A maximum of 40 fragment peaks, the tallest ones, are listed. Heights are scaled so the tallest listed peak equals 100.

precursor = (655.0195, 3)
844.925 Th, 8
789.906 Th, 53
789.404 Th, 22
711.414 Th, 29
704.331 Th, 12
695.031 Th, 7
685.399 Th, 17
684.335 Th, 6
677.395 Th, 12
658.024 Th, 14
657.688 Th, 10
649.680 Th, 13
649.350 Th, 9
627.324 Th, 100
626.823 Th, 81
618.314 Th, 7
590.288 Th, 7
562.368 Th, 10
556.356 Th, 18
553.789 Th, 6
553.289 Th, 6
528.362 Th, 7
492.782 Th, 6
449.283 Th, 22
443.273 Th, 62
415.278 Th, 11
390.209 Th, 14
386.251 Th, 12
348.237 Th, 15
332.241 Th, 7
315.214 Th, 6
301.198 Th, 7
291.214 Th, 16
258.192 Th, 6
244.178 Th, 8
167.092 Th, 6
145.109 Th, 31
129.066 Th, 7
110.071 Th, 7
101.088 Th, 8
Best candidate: (+144.10)-LQPLDFK(+144.10)ENAEQSR 99%
Theoretical neutral mass: 1962.0414 Da; Intensity explained: 52%; Cleavages seen: 8 of 13; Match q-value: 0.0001; Protein match: Antithrombin-III (SERPINC1, P01008); Residues: 202-215; Species: Homo sapiens; Neutral mass: 1962.037 Da; Order taken from the database: P3-L4, K7-E8, A10-E11, Q12-R14
Peaks accounted for: intact tag 145.109; b1 258.192; b2 386.251; y3 390.209; y8^2 553.289; y8^2 iso1 553.789; y5 590.288; y9-NH3^2 618.314; y9^2 626.823; y9^2 iso1 627.324; p-NH3^3 649.350; p-NH3^3 iso1 649.680; y10^2 684.335; y6 704.331; b5 711.414; y12^2 789.404; y13-NH3^2 844.925

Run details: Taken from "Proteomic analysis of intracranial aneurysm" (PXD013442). The sample was prepared from Homo sapiens. Conditions of this sample: material: brain vessel tissue; groups in itraq mix: control and three intracranial aneurysm subgroups (pooled). The digest was prepared with trypsin. Which instrument and fragmentation? LTQ Orbitrap and HCD.